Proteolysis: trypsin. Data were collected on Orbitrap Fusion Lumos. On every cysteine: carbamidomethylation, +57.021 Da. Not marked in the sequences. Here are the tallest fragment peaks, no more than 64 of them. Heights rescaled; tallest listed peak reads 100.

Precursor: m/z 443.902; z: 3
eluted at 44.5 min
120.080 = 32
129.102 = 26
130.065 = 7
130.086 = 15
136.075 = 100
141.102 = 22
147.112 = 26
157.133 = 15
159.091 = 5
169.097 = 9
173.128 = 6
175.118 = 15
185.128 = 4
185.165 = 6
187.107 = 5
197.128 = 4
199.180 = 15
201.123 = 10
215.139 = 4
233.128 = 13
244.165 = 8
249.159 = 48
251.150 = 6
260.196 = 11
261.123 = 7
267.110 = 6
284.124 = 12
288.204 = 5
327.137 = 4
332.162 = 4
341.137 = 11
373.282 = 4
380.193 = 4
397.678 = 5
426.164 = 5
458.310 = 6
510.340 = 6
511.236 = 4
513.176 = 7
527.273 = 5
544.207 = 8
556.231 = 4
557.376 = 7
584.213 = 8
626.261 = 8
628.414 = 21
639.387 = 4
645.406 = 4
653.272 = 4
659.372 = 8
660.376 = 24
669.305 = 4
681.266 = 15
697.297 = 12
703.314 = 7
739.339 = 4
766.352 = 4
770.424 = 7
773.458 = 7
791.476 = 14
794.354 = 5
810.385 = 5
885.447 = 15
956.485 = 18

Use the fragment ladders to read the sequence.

The 3+ precursor at m/z 443.902 corresponds to a neutral mass of 1328.684 Da.

The y ladder begins at 19.018 (water plus a proton) and is read from the C-terminus:
y1 147.112: +128.094 = K
y2 260.196: +113.084 = L/I
y3 373.282: +113.086 = L/I
y4 510.340: +137.058 = H
y5 639.387: +129.047 = a mass that would fit E
y6 770.424: +131.037 = M
y7 885.447: +115.023 = D
y8 956.485: +71.038 = A
From: last y ion; to: whole peptide (MH+); difference: 373.21 = a gap of unknown composition

Sequence with mass gaps: [gap 373.21]ADM[gap 129.047]HLLK. Any L could be I.

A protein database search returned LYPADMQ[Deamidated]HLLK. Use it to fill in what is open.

- LYP: calculated 373.200, observed 373.21
- Q[Deamidated]: calculated 129.043, observed 129.047
Calculated mass 1328.680 Da; observed 1328.684 Da.

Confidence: 99%
Fragment assignments: y1 (147.112) | y2 (260.196) | y3 (373.282) | y4 (510.340) | y5 (639.387) | y6 (770.424) | y7 (885.447) | y8 (956.485) | y9++ (527.273) | y1-H2O (129.102) | y1-NH3 (130.086) | a2 (249.159) | int. PAD (284.124) | int. YPA (332.162) | int. Q[Deamidated]HL (380.193) | int. MQ[Deamidated]HL (511.236) | int. DMQ[Deamidated]H (513.176) | int. PADMQ[Deamidated] (544.207) | int. PADMQ[Deamidated]H (681.266) | Y immonium (136.075)